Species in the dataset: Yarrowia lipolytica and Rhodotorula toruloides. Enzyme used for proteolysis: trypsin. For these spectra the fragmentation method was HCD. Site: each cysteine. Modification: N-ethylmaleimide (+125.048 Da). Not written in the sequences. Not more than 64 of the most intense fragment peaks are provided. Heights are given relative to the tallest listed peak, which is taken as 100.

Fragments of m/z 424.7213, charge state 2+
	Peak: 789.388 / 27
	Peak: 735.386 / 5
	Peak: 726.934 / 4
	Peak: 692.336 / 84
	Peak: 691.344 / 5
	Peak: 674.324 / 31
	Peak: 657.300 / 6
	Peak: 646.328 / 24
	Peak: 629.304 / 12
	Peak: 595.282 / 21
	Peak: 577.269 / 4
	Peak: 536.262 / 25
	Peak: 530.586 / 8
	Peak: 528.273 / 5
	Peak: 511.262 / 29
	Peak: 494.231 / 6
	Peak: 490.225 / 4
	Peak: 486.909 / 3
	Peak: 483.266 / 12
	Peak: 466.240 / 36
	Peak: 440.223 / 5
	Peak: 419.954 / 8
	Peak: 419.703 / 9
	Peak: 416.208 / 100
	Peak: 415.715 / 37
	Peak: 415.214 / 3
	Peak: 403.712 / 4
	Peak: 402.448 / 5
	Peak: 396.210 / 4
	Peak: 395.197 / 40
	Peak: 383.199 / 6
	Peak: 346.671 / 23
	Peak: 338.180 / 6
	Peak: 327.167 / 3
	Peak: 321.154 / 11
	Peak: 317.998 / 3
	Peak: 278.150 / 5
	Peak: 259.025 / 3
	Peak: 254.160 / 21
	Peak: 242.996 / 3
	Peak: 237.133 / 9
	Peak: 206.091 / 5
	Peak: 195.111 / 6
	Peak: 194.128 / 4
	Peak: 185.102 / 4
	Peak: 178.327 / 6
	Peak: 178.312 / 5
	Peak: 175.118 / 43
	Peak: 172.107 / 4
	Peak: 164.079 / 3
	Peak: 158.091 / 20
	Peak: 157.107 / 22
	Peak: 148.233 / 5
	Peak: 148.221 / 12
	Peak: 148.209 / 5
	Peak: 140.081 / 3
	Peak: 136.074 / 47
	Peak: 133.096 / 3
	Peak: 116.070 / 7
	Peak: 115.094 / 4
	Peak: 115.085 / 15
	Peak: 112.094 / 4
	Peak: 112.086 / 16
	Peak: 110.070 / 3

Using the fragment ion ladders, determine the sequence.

Given a precursor m/z of 424.7213 and a charge of 2+, the neutral mass equals 847.428 Da.

y-ion ladder, read starting at the C-terminus, from H2O plus a proton (19.018):
y1 175.118: +156.100 = R
y2 338.180: +163.062 = Y
y(n) 466.240: +128.060 = a gap that fits Q, or A + G (order open)
y(n) 595.282: +129.042 = E
y(n) 692.336: +97.054 = P
Step from the last y ion to MH+: 156.10 = R

Starting from a proton (1.007), the b series reads from the N-terminus:
b2 254.160: +253.153 = a gap that fits P + R (order open)
b3 383.199: +129.039 = E
b4 440.223: +57.024 = G
b5 511.262: +71.039 = A
b6 674.324: +163.062 = Y
The last b ion falls 156.10 short of MH+ minus water, which corresponds to R

The matched sequence, RPEGAYR, has a theoretical mass of 847.430 Da.

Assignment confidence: very high
Fragment ions:
m/z 112.086: Imm-R-NH3
m/z 136.074: Imm-Y
m/z 157.107: y1-H2O+
m/z 158.091: y1-NH3+
m/z 175.118: y1+
m/z 237.133: b2-NH3+
m/z 254.160: b2+
m/z 321.154: y2-NH3+
m/z 338.180: y2+
m/z 346.671: y6++
m/z 383.199: b3+
m/z 415.715: p-H2O++
m/z 416.208: p-NH3++
m/z 440.223: b4+
m/z 466.240: y4+
m/z 483.266: a5+
m/z 494.231: b5-NH3+
m/z 511.262: b5+
m/z 577.269: y5-H2O+
m/z 595.282: y5+
m/z 646.328: a6+
m/z 657.300: b6-NH3+
m/z 674.324: b6+
m/z 692.336: y6+